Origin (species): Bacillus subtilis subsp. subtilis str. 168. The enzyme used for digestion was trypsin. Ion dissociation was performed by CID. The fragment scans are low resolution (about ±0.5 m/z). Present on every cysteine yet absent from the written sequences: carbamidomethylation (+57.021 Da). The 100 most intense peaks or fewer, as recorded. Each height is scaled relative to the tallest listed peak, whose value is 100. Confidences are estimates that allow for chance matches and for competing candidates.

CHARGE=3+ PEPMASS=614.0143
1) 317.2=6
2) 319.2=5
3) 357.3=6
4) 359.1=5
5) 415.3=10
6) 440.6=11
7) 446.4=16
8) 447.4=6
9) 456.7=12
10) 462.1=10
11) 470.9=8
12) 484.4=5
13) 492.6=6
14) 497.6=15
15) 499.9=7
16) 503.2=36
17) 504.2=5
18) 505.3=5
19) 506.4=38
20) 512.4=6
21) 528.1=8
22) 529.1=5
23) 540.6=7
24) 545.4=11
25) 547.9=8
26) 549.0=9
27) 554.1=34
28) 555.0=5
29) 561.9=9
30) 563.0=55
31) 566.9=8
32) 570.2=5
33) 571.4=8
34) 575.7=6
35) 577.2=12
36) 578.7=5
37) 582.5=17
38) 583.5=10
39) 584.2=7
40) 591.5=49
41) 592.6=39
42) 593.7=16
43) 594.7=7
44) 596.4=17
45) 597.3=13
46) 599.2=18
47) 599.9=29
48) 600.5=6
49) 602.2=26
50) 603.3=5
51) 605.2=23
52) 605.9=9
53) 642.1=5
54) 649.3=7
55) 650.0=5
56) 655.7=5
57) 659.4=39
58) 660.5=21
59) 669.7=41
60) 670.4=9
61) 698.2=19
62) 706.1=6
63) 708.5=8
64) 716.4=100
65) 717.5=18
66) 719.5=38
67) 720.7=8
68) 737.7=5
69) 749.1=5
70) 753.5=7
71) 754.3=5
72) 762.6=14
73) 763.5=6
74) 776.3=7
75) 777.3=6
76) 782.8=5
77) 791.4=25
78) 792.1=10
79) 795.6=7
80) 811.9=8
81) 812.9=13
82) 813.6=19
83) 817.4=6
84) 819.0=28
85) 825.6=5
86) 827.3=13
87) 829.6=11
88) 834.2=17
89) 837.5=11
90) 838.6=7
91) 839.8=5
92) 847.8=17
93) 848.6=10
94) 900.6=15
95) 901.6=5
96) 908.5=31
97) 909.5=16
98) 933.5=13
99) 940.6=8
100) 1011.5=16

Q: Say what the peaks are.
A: y(4) 446.4 | y(5) +G 503.2 | y(6) +V 602.2 | y(7) +G 659.4 | y(8) +G 716.4 | y(9) +L 829.6 | y(9) 2+ 415.3 | y(10) +A 900.6 | y(16) 2+ 812.9 | b(7) 827.3 | b(8) +I 940.6 | b(9) +A 1011.5 | b(9) 2+ 506.4 | b(10) 2+ +L 563.0 | b(11) 2+ +G 591.5 | b(13) 2+ +GV 669.7 | b(15) 2+ +GE 762.6 | b(16) 2+ +I 819.0 | b(17) 2+ +G 847.8 | b(11)-H2O 2+ 582.5 | y(4) 13C 447.4 | y(5) 13C 504.2 | y(6) 13C 603.3 | y(7) 13C 660.5 | y(8) 13C 717.5 | y(10) 13C 901.6

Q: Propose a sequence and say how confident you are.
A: NTENVRIIALGGVGEIGK
Posterior probability: 99%
Next best: n/a

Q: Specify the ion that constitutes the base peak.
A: m/z 716.4 is y(8): the last 8 residues (GGVGEIGK), charge 1+.